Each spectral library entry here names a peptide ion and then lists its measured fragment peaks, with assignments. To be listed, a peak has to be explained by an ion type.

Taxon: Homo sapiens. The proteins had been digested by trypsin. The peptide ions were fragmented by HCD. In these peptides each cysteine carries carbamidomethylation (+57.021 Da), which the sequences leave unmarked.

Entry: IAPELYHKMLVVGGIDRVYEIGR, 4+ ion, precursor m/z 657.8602
(110.071 | 17.6) (H immonium)
(157.133 | 41.2) (a2)
(175.118 | 19.8) (y1)
(185.127 | 23.2) (b2)
(199.107 | 33.9) (int. PE-CO)
(227.102 | 52.9) (int. PE)
(228.133 | 7.9) (int. GGI)
(266.160 | 15.3) (int. HK)
(301.128 | 16.7) (int. YH)
(340.185 | 27.4) (int. PEL)
(345.223 | 39.8) (y3)
(414.211 | 11.2) (int. LYH)
(446.752 | 48.0) (y7^2)
(542.307 | 14.4) (int. LYHK)
(589.313 | 11.7) (y10^2)
(611.833 | 8.4) (y21^4)
(612.079 | 16.0) (y21^4 iso1)
(617.828 | 94.8) (y11^2)
(637.326 | 9.7) (y5)
(640.306 | 20.7) (int. PELYH)
(648.025 | 16.8) (y17^3)
(648.360 | 24.0) (b11^2)
(667.362 | 100.0) (y12^2)
(702.380 | 11.6) (y18^3)
(716.895 | 60.8) (y13^2)
(736.395 | 10.5) (y6)
(740.072 | 19.4) (y19^3)
(773.437 | 59.3) (y14^2)
(783.090 | 11.1) (y20^3)
(815.440 | 53.2) (y21^3)
(838.959 | 83.0) (y15^2)
(903.005 | 44.6) (y16^2)
(971.533 | 30.5) (y17^2)
(972.035 | 41.3) (y17^2 iso1)
(1053.064 | 17.4) (y18^2)
Confidence: 0.99

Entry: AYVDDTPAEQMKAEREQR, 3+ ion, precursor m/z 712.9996
(136.075 | 84.8) (Y immonium)
(141.102 | 3.6) (int. PA-CO)
(169.097 | 7.8) (int. PA)
(175.118 | 9.6) (y1)
(187.107 | 1.5) (int. VD-CO)
(207.112 | 100.0) (a2)
(215.102 | 3.6) (int. VD)
(217.081 | 1.5) (int. DT)
(235.107 | 49.3) (b2)
(235.141 | 7.3) (int. YV-CO)
(263.138 | 1.8) (int. YV)
(286.150 | 1.7) (y2-NH3)
(298.138 | 2.1) (int. PAE)
(303.176 | 27.1) (y2)
(314.096 | 1.5) (int. DDT-H2O)
(330.128 | 5.0) (int. VDD)
(332.108 | 2.1) (int. DDT)
(334.174 | 2.1) (b3)
(378.162 | 1.9) (int. YVD)
(426.198 | 1.6) (int. PAEQ)
(431.174 | 1.6) (int. VDDT)
(432.219 | 3.7) (y3)
(571.286 | 1.5) (y4-NH3)
(579.293 | 1.4) (y9-H2O^2)
(579.787 | 3.8) (y9-NH3^2)
(652.820 | 3.7) (y10^2)
(688.338 | 5.0) (y11^2)
(728.351 | 10.4) (y12-NH3^2)
(736.864 | 80.0) (y12^2)
(771.371 | 3.6) (y6-NH3)
(778.879 | 7.9) (y13-NH3^2)
(787.387 | 83.0) (y13^2)
(835.895 | 8.9) (y14-H2O^2)
(844.900 | 43.1) (y14^2)
(893.405 | 7.8) (y15-H2O^2)
(893.905 | 12.4) (y15-NH3^2)
(902.414 | 54.9) (y15^2)
(942.945 | 9.1) (y16-H2O^2)
(951.949 | 51.1) (y16^2)
Confidence: 0.99